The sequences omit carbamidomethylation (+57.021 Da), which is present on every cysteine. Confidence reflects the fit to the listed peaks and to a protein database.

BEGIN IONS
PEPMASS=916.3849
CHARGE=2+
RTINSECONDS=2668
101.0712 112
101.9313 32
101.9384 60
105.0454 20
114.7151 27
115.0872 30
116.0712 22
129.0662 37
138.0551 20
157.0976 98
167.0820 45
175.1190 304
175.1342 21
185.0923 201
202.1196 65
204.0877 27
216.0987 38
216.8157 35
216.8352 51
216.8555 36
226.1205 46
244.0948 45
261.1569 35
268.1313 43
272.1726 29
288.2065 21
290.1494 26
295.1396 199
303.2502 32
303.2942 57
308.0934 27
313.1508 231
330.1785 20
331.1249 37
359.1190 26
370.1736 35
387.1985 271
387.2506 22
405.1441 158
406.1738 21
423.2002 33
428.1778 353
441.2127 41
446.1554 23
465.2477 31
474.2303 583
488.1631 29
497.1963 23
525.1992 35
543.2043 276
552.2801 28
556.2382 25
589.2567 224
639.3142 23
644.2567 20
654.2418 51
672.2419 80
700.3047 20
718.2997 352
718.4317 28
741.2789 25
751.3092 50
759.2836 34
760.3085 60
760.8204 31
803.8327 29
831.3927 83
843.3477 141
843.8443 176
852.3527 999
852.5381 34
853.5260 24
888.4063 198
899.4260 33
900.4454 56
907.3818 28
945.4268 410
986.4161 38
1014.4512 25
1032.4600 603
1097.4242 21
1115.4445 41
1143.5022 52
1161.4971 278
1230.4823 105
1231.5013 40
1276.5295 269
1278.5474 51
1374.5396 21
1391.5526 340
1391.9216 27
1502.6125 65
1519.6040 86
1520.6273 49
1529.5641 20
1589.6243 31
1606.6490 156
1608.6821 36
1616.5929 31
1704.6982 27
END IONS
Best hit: GAPSQDDESGGIEDSPDR
Assignment confidence: almost certain
Chemical formula: C71H110N22O35
Monoisotopic mass: 1830.7504 Da
Intensity explained: 80%
Source protein: Band 4.1-like protein 1 (EPB41L1, Q9H4G0)
Order not fixed by the main ion series: G1-A2
Marked peaks:
175.1190 → y1
290.1494 → y2
387.1985 → y3
474.2303 → y4
589.2567 → y5
718.2997 → y6
831.3927 → y7
888.4063 → y8
945.4268 → y9
1032.4600 → y10
1161.4971 → y11
1276.5295 → y12
1391.5526 → y13
1519.6040 → y14
760.3085 → y14++
1606.6490 → y15
803.8327 → y15++
852.3527 → y16++
129.0662 → b2
226.1205 → b3
313.1508 → b4
441.2127 → b5
556.2382 → b6
370.1736 → y3-NH3
1014.4512 → y10-H2O
1143.5022 → y11-H2O
1374.5396 → y13-NH3
751.3092 → y14-H2O++
1589.6243 → y15-NH3
843.3477 → y16-H2O++
843.8443 → y16-NH3++
295.1396 → b4-H2O
423.2002 → b5-H2O
654.2418 → b7-NH3
1097.4242 → b12-NH3
101.0712 → a2
907.3818 → parent-H2O++
157.0976 → int PS-CO
167.0820 → int PS-H2O
185.0923 → int PS
216.0987 → int SQ
244.0948 → int QD
331.1249 → int SQD
359.1190 → int QDD
428.1778 → int PSQD
446.1554 → int SQDD
488.1631 → int QDDE
543.2043 → int PSQDD

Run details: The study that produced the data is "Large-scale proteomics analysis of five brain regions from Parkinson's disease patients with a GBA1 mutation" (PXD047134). Species of origin: Homo sapiens. Sample details: material: brain tissue; clinical group: idiopathic Parkinson's disease. The protein sample was treated with trypsin for digestion. MS instrument: Q Exactive HF | fragmentation: HCD.